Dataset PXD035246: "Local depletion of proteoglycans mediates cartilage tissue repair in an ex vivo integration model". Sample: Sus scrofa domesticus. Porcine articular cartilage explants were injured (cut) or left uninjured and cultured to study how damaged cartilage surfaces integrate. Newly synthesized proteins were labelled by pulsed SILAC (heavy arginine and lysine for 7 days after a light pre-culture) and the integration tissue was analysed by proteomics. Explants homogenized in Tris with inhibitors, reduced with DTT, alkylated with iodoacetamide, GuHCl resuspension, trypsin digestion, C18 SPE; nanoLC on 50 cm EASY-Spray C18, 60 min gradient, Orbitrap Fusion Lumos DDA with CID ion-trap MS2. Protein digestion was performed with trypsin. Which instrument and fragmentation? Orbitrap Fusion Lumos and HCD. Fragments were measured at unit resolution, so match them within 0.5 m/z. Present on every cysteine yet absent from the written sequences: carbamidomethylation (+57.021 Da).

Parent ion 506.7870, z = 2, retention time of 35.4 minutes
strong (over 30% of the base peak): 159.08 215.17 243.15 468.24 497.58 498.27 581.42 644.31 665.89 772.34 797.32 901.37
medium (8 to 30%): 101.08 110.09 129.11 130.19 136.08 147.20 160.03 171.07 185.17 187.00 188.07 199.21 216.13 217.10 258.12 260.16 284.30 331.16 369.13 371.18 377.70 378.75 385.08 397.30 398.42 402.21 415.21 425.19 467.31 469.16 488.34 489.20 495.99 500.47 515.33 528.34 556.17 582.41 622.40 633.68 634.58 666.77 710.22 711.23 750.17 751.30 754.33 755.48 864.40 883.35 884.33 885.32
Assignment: QSSELALVR(+10) (confidence 99%)
Formula: C36[13C]6H75N9[15N]4O15
Protein match: Ribosome-binding protein 1 (RRBP1, A0A0B8RVJ1)
Observed mass: 1011.559 Da
Peak labels: 185.17 [y1]; 284.30 [y2]; 397.30 [y3]; 468.24 [y4]; 581.42 [y5]; 797.32 [y7]; 216.13 [b2]; 415.21 [b4-NH3]; 101.08 [a1]; 498.27 [precursor-H2O++]; 469.16 [y4 isotope]; 582.41 [y5 isotope]